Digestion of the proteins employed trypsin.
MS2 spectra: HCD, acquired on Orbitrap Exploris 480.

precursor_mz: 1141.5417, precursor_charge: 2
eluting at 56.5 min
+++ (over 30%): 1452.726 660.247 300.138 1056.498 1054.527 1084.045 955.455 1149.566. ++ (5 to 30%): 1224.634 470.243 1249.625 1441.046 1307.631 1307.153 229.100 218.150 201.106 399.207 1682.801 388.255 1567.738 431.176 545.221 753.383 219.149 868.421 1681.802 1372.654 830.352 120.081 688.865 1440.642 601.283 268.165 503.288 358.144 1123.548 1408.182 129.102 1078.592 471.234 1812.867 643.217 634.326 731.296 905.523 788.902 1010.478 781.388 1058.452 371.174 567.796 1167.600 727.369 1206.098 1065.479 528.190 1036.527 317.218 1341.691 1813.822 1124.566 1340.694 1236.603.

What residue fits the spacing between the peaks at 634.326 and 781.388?
Gap 147.062: phenylalanine (F), residue mass 147.068.

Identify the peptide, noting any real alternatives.
VAPMAMNDPMGIVSSFMDAVAK - 99%

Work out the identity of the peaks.
immonium F = 120.081, y1-H2O = 129.102, int(PM-CO) = 201.106, y2 = 218.150, int(PM) = 229.100, b3 = 268.165, int(APM) = 300.138, y3 = 317.218, int(APMA) = 371.174, y4 = 388.255, b4 = 399.207, int(PMAM) = 431.176, b5 = 470.243, y5 = 503.288, int(PMAMN) = 545.221, b6 = 601.283, y6 = 634.326, int(PMAMND) = 660.247, y7 = 781.388, b8 = 830.352, y8 = 868.421, y9 = 955.455, y10-H2O = 1036.527, y10 = 1054.527, y20(2+) = 1056.498, b10 = 1058.452, y11 = 1167.600, y12 = 1224.634, y14 = 1452.726, y15 = 1567.738, y16 = 1681.802, y16+i = 1682.801, y17 = 1812.867